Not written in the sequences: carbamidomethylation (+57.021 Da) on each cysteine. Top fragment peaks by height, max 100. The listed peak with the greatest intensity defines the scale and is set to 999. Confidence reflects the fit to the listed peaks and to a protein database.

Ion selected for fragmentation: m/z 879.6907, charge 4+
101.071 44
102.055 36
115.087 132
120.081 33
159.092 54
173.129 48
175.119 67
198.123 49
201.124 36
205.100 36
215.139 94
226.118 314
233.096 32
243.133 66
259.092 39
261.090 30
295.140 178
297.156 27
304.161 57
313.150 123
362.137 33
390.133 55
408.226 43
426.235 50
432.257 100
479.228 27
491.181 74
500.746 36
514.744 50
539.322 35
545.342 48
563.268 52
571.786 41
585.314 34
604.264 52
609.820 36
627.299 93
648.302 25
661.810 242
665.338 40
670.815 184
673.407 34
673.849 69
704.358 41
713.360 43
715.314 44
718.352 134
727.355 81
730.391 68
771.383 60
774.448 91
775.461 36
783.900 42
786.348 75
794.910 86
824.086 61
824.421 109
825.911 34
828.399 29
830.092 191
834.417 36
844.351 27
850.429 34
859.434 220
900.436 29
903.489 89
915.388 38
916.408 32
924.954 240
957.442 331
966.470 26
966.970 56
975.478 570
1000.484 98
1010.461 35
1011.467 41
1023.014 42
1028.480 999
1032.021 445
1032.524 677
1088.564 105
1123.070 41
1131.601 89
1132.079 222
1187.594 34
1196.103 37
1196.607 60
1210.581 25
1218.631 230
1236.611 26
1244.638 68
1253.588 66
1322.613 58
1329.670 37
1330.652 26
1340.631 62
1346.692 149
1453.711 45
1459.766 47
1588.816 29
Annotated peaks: 175.119 [y1], 304.161 [y2], 432.257 [y3], 545.342 [y4], 774.448 [y6], 903.489 [y7], 1032.524 [y8], 1131.601 [y9], 1218.631 [y10], 609.820 [y10(2+)], 1346.692 [y11], 673.849 [y11(2+)], 1459.766 [y12], 730.391 [y12(2+)], 1588.816 [y13], 794.910 [y13(2+)], 859.434 [y14(2+)], 924.954 [y15(2+)], 975.478 [y16(2+)], 1032.021 [y17(2+)], 1088.564 [y18(2+)], 1132.079 [y19(2+)], 1196.103 [y20(2+)], 1244.638 [y21(2+)], 830.092 [y21(3+)], 243.133 [b2], 585.314 [b4], 771.383 [b6], 828.399 [b7], 957.442 [b8], 479.228 [b8(2+)], 1028.480 [b9], 514.744 [b9(2+)], 563.268 [b10(2+)], 1253.588 [b11], 627.299 [b11(2+)], 1340.631 [b12], 670.815 [b12(2+)], 1453.711 [b13], 727.355 [b13(2+)], 783.900 [b14(2+)], 834.417 [b15(2+)], 1329.670 [y11-NH3], 665.338 [y11-NH3(2+)], 850.429 [y14-H2O(2+)], 966.470 [y16-H2O(2+)], 966.970 [y16-NH3(2+)], 1023.014 [y17-H2O(2+)], 1123.070 [y19-H2O(2+)], 1187.594 [y20-NH3(2+)], 1010.461 [b9-H2O], 1322.613 [b12-H2O], 661.810 [b12-H2O(2+)], 718.352 [b13-H2O(2+)], 825.911 [b15-NH3(2+)], 215.139 [a2], 1000.484 [a9], 173.129 [internal SL-CO], 198.123 [internal PQ-CO], 201.124 [internal SL], 205.100 [internal TM-CO], 226.118 [internal PQ], 233.096 [internal TM], 259.092 [internal EE], 261.090 [internal ME], 295.140 [internal PQS-H2O], 297.156 [internal APQ], 313.150 [internal PQS], 362.137 [internal TME], 390.133 [internal MEE], 426.235 [internal PQSL], 491.181 [internal TMEE], 539.322 [internal PQSLL], 101.071 [imm(Q)], 102.055 [imm(E)], 159.092 [imm(W)], 1011.467 [b9-H2O+i], 1196.607 [y20(2+)+i]
Plausible peptides: {"LEWRGEGEAPQSLLTMEEIQSVEETQIKER": "99%"}
PTMs: none | Elemental formula: C150H243N41O54S | Calculated mass: 3514.7250 Da | Matched intensity: 90% | Cleavages seen: 25 of 29 | Species: Homo sapiens | Order not shown by the fragments: L1-E2, W3-R4, G5-E6, T25-Q26

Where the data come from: The sample was prepared from Homo sapiens. Sample details: extract: whole proteome; method: triplex SILAC (light/medium/heavy), basic reversed-phase fractionation, Q Exactive; silac mix: light DMSO, medium lenalidomide 1 uM, heavy lenalidomide 10 uM; fraction: 01. The digesting enzyme was trypsin. Precursor fragmentation: HCD.